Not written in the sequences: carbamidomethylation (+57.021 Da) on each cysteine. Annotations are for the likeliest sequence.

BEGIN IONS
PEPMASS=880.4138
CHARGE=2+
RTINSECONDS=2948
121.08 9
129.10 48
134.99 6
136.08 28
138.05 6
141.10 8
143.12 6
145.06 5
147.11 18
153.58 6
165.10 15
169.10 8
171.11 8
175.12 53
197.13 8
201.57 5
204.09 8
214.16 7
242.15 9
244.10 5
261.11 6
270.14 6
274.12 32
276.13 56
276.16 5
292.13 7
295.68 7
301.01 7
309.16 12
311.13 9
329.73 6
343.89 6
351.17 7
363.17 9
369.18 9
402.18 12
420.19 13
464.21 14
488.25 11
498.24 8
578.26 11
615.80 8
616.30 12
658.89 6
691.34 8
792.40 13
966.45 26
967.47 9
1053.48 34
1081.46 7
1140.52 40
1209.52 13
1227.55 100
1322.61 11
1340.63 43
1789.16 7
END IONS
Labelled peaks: 175.12: y1 | 464.21: y4 | 578.26: y5 | 691.34: y6 | 792.40: y7 | 966.45: y9 | 1053.48: y10 | 1140.52: y11 | 1227.55: y12 | 1340.63: y13 | 145.06: b2 | 292.13: b3 | 420.19: b4 | 1209.52: y12-H2O | 1322.61: y13-H2O | 274.12: b3-H2O | 402.18: b4-H2O | 214.16: internal-QL-CO | 242.15: internal-QL | 276.13: internal-FQ | 363.17: internal-SFQ
Leading candidate: GSFQLSSSSSTLNSSDR (confidence 0.99)
Share of listed intensity explained: 60%; Bonds covered: 12 of 16; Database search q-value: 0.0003; Precursor neutral mass: 1758.813 Da; Stretches of unproven order: G1-S2, S14-D16

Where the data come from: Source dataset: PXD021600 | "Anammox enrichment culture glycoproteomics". Organisms in this study: Candidatus Kuenenia stuttgartensis and Candidatus Brocadia sapporoensis. Conditions of this sample: material: enrichment culture biomass. Proteins were proteolysed with trypsin. Fragment spectra were generated by HCD and measured on Q Exactive.